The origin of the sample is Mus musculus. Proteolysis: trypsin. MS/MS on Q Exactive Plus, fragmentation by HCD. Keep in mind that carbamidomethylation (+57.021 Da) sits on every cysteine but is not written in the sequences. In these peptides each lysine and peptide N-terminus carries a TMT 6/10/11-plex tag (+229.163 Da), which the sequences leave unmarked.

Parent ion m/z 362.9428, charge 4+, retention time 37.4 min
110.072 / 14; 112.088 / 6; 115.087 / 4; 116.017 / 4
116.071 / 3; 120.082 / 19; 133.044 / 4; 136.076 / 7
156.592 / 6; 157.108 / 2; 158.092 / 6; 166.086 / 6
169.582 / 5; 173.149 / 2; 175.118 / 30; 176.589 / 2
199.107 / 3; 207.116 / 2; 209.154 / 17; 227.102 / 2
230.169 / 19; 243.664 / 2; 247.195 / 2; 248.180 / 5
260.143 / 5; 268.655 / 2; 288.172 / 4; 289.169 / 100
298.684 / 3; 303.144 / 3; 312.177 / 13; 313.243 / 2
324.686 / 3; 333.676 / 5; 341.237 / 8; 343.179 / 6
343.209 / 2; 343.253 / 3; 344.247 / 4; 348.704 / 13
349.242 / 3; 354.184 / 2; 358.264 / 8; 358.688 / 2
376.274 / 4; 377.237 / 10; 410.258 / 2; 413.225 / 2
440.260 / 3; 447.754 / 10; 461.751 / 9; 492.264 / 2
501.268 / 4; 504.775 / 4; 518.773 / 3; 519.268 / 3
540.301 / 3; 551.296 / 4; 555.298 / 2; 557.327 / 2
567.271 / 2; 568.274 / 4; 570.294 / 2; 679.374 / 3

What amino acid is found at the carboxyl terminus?
R, that is, arginine.

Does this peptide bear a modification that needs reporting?
No, there is none to report.

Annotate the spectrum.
[(110.072, "imm. H"), (112.088, "imm. R-NH3"), (120.082, "imm. F"), (136.076, "imm. Y"), (156.592, "y2 2+"), (157.108, "y1-H2O"), (158.092, "y1-NH3"), (175.118, "y1"), (207.116, "y3 2+"), (230.169, "intact tag"), (312.177, "y2"), (348.704, "b3 2+"), (349.242, "a1"), (358.688, "precursor-NH3 4+"), (377.237, "b1"), (413.225, "y3"), (461.751, "b5 2+"), (518.773, "b6 2+"), (540.301, "b2"), (679.374, "b3-NH3")]

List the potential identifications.
FYRPENTHR
Probability: 99%
Alternative assignments: none in contention

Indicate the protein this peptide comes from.
DNA (cytosine-5)-methyltransferase 1 (Dnmt1, P13864), residues 1024 to 1032.

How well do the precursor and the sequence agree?
The mass error is -7.1 ppm, as the calculated m/z is 362.9454.

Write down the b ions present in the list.
b1, b2, b3, b5 and b6.